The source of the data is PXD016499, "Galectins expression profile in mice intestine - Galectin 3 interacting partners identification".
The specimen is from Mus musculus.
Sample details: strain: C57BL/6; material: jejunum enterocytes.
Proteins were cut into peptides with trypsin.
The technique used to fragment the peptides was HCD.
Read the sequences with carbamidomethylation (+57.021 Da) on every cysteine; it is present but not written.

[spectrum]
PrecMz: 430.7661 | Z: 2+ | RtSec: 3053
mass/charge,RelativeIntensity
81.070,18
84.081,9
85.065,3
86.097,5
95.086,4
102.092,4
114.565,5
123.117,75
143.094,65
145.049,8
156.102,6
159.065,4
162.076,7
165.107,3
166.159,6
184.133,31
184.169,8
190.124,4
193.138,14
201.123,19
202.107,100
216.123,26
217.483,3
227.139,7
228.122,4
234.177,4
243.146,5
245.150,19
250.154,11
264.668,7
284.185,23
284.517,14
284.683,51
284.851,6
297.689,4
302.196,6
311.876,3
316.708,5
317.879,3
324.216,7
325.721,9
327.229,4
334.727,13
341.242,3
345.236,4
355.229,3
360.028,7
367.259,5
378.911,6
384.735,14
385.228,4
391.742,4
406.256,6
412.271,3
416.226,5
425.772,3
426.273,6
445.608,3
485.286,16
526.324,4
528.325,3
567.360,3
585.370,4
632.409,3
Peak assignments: immonium K-NH3 (84.081), immonium L/I (86.097), a2 (201.123), y5²⁺ (316.708), y5 (632.409)
Call: DIPFLKK (confidence 0.60)
Measured neutral mass: 859.518 Da